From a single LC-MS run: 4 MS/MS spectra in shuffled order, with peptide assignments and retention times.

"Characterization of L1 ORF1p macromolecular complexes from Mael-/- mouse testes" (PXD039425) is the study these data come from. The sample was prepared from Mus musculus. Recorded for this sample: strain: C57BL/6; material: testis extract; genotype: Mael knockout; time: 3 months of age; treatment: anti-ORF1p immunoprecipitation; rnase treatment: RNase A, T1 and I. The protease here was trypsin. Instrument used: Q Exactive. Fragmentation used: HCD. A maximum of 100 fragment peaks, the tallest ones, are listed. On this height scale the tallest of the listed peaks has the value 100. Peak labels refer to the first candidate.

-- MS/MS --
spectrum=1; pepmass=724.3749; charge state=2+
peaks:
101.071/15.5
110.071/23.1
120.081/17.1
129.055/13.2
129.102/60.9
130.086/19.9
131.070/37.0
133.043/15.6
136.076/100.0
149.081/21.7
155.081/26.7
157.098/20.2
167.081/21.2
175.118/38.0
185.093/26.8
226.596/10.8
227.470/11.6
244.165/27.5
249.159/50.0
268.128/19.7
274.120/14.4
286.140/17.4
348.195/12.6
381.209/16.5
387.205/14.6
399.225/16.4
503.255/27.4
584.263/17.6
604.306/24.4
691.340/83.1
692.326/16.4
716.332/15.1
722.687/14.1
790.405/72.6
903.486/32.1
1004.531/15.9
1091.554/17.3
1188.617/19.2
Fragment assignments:
y7 691.340
y8 790.405
y1 175.118
y9 903.486
y5 503.255
b2-H2O 155.081
y6 604.306
int TSP-H2O 268.128
y12 1188.617
int TSP 286.140
y11 1091.554
int PSTL 399.225
y10 1004.531
Sequence: ATSPSTLVSTGPSSR [0.99]
Recorded at 29.8 min

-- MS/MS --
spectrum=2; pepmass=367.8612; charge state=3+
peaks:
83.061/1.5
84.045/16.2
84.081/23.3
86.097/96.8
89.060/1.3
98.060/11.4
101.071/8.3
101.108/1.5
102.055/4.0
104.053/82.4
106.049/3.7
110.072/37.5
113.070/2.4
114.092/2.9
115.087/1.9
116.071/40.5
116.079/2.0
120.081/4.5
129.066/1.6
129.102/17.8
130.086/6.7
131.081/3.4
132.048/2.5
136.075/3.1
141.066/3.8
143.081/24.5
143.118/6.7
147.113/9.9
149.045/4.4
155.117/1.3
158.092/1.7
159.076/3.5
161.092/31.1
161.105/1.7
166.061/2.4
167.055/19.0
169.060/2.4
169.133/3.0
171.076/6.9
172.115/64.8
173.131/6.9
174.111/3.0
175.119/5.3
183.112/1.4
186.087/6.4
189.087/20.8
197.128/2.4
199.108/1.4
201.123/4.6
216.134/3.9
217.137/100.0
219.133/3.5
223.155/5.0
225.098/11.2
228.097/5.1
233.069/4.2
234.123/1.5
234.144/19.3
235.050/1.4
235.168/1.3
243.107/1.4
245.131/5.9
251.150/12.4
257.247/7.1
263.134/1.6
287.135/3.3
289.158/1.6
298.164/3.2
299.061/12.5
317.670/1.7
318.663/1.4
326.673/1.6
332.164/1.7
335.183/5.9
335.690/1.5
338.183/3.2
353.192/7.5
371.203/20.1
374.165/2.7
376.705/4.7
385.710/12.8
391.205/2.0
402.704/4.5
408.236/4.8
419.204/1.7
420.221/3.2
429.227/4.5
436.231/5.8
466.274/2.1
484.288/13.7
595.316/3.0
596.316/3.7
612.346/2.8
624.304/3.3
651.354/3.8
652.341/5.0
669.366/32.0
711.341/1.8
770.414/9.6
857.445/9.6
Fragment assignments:
a2 217.137
imm(L/I) 86.097
imm(M) 104.053
imm(H) 110.072
y6 669.366
int ST-CO 161.092
imm(K-NH3) 84.081
int ST 189.087
y3 371.203
y2 234.144
y1-H2O 129.102
imm(Q-NH3) 84.045
y4 484.288
y7++ 385.710
int LH 251.150
int HS 225.098
y1 147.113
y8 857.445
y7 770.414
imm(Q) 101.071
y3-H2O 353.192
int ST-H2O 171.076
y1-NH3 130.086
int GQ 186.087
b2 245.131
y6++ 335.183
int GQLH 436.231
int LH-CO 223.155
y6-NH3 652.341
y7-H2O++ 376.705
int IS 201.123
y8++ 429.227
y2-H2O 216.134
int TG-H2O 141.066
y6-H2O 651.354
int TG 159.076
int TG-CO 131.081
int TGQ 287.135
y5-NH3++ 298.164
y8-H2O++ 420.221
int LHS 338.183
y5-NH3 595.316
y5 612.346
int STGQ 374.165
y4-H2O 466.274
b3 332.164
int GQ-CO 158.092
y6-NH3++ 326.673
imm(K) 101.108
int IS-H2O 183.112
Sequence: MISTGQLHSK [0.99]
Recorded at 22.4 min

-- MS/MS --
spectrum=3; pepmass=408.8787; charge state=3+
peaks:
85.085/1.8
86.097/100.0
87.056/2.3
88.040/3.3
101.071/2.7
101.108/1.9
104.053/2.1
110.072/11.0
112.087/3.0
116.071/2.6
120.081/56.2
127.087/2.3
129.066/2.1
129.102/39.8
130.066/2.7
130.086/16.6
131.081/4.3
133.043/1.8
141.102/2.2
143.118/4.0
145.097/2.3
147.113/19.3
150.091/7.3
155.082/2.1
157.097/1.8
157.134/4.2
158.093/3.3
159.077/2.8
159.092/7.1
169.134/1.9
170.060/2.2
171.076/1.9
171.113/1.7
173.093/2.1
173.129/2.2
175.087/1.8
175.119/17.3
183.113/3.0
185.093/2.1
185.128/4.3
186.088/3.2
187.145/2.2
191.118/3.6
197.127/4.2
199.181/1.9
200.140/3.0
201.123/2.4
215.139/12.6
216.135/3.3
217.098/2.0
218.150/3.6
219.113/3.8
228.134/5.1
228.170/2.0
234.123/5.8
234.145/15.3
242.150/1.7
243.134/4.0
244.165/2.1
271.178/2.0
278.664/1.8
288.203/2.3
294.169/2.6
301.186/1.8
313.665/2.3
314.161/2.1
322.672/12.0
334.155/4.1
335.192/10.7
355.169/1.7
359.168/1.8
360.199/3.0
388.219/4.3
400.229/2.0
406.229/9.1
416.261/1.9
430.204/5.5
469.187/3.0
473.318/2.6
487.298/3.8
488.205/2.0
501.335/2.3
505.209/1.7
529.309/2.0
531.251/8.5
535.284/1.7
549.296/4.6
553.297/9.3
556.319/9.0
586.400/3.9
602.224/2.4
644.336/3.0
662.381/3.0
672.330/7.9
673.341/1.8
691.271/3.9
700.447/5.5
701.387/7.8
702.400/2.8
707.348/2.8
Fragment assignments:
imm(L/I) 86.097
imm(F) 120.081
y1-H2O 129.102
y1 147.113
y1-NH3 130.086
y2 234.145
int EI-CO 215.139
y3 335.192
y5 553.297
y4 406.229
b10-NH3++ 531.251
b6 672.330
y3-H2O++ 159.092
b4 430.204
y4-H2O 388.219
a2 131.081
int EI 243.134
int FA 219.113
int FA-CO 191.118
b3++ 158.093
y2-H2O 216.135
imm(D) 88.040
imm(R-NH3) 112.087
a6 644.336
b2 159.077
int AT-CO 145.097
int AT-H2O 155.082
int AT 173.093
int SRDE 488.205
imm(K) 101.108
int SRD 359.168
y5-H2O 535.284
Sequence: ASRDEIFATSK [0.99]
Recorded at 25.9 min

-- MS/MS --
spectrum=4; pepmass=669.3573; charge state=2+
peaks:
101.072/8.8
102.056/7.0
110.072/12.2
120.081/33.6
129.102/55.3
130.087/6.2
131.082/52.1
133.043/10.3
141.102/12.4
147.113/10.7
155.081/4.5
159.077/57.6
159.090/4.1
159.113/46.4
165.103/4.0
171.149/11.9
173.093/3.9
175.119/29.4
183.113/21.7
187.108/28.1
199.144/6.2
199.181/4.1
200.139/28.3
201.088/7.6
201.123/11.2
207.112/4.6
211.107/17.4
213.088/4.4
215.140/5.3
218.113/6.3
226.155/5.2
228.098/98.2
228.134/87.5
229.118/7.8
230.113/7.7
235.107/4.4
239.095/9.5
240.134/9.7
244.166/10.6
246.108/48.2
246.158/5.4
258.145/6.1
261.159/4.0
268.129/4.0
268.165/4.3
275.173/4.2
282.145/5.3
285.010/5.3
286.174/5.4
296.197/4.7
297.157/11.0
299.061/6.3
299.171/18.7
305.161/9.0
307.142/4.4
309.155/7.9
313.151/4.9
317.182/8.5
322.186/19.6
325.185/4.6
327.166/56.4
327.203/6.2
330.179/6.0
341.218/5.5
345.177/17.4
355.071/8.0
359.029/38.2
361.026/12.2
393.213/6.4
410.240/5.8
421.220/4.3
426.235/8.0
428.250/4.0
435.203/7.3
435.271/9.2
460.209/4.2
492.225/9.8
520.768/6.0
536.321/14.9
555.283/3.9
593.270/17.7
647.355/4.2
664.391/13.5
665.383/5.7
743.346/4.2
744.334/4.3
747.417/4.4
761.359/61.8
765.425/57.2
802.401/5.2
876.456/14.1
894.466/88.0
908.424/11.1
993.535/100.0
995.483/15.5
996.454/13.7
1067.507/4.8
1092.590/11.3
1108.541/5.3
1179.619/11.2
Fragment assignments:
y8 993.535
b3-H2O 228.098
y7 894.466
b2 159.077
y6 765.425
b4-H2O 327.166
a2 131.082
b3 246.108
int SV-CO 159.113
imm(F) 120.081
y1 175.119
int SV 187.108
y2 322.186
int VE-H2O 211.107
b4 345.177
y4 536.321
y7-H2O 876.456
int VV-CO 171.149
int VE-CO 201.123
int ASV-H2O 240.134
y3 435.271
y2-NH3 305.161
imm(Q) 101.072
a4 317.182
b5-H2O 426.235
int VE 229.118
int TQ 230.113
imm(E) 102.056
a3 218.113
int VV 199.144
int ASV 258.145
int SVV 286.174
int TL 215.140
b8 802.401
y6-H2O 747.417
int SVV-H2O 268.165
y5-NH3 647.355
int LF 261.159
b6-H2O 555.283
Sequence: SASVVETQTLFR [0.99]
Likely also present: LNISFPATGC[+57.0215]QK (2+, m/z 668.34): y1 147.113, b2 228.134, y2 275.173, b3 341.218, b4 428.250, y3 435.203, y4 492.225, y5 593.270, y7 761.359, y8 908.424, y10 1108.541
Recorded at 40.6 min